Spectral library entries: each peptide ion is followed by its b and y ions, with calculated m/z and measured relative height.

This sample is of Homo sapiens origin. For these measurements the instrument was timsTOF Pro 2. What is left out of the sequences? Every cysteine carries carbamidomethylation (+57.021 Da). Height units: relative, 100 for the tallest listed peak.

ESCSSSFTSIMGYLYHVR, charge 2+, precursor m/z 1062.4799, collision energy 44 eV
274.187	62	y2
411.246	31	y3
574.310	85	y4
638.209	69	b6
687.394	31	y5
785.277	14	b7
907.478	15	y7
1038.519	100	y8
1086.441	69	b10
1151.603	76	y9
1238.635	65	y10
1339.683	34	y11
1486.751	35	y12
1573.783	14	y13
1660.815	61	y14

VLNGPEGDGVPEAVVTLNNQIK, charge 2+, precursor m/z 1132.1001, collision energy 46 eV
384.224	19	b4
502.298	70	y4
610.320	62	b6
616.341	35	y5
729.425	40	y6
782.368	16	b8
830.473	19	y7
929.541	16	y8
938.458	100	b10
1028.610	81	y9
1099.647	16	y10
1164.553	17	b12
1325.742	19	y12
1334.659	46	b14
1481.832	59	y14
1596.859	17	y15

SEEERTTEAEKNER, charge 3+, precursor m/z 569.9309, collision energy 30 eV
304.162	39	y2
338.175	55	y5++
346.124	34	b3
373.693	10	y6++
418.204	45	y3
481.707	44	b8++
517.225	20	b9++
546.299	63	y4
617.313	74	y10++
631.268	37	b5
645.794	22	b11++
675.342	62	y5
681.834	96	y11++
732.316	18	b6
746.355	100	y12++
746.379	30	y6
767.337	80	b13++
810.877	9	y13++
833.364	19	b7
875.422	11	y7
962.406	14	b8
1033.443	40	b9
1162.486	22	b10

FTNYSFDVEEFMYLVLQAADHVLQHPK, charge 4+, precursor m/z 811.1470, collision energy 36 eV
244.166	64	y2
363.166	61	b3
381.224	16	y3
487.264	41	y8++
522.783	85	y9++
558.301	33	y10++
678.873	54	y12++
721.436	52	y6
728.407	70	y13++
784.949	100	y14++
866.481	48	y15++
875.357	39	b7
932.001	14	y16++
1070.056	74	y18++
1232.511	16	b10
1241.625	43	y21++
1379.579	14	b11

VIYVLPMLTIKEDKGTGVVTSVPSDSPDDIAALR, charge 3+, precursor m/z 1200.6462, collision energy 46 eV
288.203	36	y2
376.223	49	b3
430.277	23	y4
475.292	20	b4
588.376	41	b5
628.810	100	y12++
816.469	22	b7
957.500	19	y9
1123.129	24	b21++
1172.663	81	b22++
1229.127	32	y24++
1256.612	50	y12
1285.669	36	y25++
1322.219	32	b25++
1442.712	10	y14
1506.781	51	y29++
1515.849	38	b13

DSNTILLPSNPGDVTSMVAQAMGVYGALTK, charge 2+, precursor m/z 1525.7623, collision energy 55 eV
489.303	12	y5
644.325	71	b6
652.366	31	y6
757.409	73	b7
808.456	61	y8
854.462	12	b8
941.494	30	b9
1055.537	31	b10
1526.771	100	y15

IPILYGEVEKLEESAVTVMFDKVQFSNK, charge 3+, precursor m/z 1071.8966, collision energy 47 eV
324.228	37	b3
348.188	42	y3
425.743	40	y7++
437.312	69	b4
495.256	77	y4
571.826	71	b10++
600.376	16	b5
622.311	76	y10++
623.315	100	y5
671.845	53	y11++
771.903	16	y13++
786.440	18	b7
850.478	18	y7
885.508	39	b8
965.505	52	y8
1112.573	18	y9
1142.646	18	b10
1165.091	94	y20++
1214.625	18	y21++
1243.614	76	y10
1296.188	19	b23++
1307.657	34	y23++
1342.682	21	y11
1360.217	68	b24++
1389.189	40	y24++
1433.751	81	b25++
1443.730	35	y12
1445.731	35	y25++
1502.273	55	y26++
1513.815	18	b13
1542.798	56	y13